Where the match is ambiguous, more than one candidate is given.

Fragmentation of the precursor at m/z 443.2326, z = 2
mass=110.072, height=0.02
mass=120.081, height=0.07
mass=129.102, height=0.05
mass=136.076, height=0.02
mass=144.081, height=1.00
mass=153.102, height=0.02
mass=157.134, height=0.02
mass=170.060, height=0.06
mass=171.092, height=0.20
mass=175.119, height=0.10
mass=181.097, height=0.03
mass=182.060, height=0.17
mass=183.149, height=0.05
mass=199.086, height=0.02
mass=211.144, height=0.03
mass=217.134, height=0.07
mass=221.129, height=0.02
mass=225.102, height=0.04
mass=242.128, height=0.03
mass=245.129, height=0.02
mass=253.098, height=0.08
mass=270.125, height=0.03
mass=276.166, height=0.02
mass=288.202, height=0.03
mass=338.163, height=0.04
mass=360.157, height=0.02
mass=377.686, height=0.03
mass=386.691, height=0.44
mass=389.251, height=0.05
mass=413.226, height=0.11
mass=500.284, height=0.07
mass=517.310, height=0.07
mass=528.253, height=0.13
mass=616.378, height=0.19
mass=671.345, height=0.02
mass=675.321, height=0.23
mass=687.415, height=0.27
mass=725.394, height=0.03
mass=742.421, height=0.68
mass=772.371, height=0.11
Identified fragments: 110.072 [immonium H], 120.081 [immonium F], 175.119 [y(1)], 183.149 [a(2)], 211.144 [b(2)], 276.166 [y(2)], 338.163 [y(5)++], 360.157 [internal-PFD], 377.686 [y(6)-H2O++], 386.691 [y(6)++], 413.226 [y(3)], 528.253 [y(4)], 675.321 [y(5)], 772.371 [y(6)]
Peptide: LPFDHTR - firm
Modified residues: none; Share of listed intensity explained: 30%; Bonds covered: 6 of 6; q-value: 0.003; Observed mass: 884.451 Da; Specificity: one end was not made by the enzyme; Stretches of unproven order: none

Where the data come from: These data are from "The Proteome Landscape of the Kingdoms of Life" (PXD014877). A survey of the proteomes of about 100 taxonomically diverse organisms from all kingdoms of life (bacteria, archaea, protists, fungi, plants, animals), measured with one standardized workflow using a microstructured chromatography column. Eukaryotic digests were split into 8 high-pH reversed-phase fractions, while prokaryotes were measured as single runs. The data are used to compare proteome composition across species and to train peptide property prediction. Sample details: organism: Gallus gallus; fraction: high-pH fraction 7. The enzyme used for digestion was trypsin. Note that the data were acquired on Q Exactive with HCD fragmentation.